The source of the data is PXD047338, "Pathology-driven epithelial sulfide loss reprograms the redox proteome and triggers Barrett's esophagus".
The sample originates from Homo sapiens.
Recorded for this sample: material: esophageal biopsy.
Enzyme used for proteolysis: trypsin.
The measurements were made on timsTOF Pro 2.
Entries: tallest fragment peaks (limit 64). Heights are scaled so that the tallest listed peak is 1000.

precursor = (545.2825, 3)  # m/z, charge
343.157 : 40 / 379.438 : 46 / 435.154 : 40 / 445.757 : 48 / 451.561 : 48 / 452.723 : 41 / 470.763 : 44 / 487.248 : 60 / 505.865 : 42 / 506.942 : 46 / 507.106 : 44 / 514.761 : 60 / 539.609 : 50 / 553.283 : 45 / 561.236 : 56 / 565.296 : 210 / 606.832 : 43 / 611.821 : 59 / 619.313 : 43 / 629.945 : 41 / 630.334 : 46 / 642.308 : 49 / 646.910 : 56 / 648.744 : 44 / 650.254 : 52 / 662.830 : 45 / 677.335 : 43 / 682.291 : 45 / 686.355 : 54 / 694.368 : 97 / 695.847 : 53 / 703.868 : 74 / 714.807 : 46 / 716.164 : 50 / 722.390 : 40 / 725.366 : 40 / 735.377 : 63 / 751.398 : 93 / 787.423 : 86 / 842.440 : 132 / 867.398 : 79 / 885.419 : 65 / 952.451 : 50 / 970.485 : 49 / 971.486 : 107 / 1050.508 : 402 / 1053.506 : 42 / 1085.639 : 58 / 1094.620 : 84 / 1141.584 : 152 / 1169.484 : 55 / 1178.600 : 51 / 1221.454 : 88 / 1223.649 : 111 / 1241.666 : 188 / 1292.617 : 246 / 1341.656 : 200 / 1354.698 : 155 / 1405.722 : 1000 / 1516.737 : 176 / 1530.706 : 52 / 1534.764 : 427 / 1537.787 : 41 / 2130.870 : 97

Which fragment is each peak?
{"539.61": "precursor-NH3+++", "565.30": "y5", "619.31": "b12-NH3++", "694.37": "y13-H2O++", "751.40": "y7", "970.49": "b9", "1050.51": "y10", "1178.60": "y11", "1405.72": "y13", "1516.74": "y14-H2O", "1534.76": "y14"}

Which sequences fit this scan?
1. VELNKPSDSVGKDVF	0.99

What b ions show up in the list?
b9.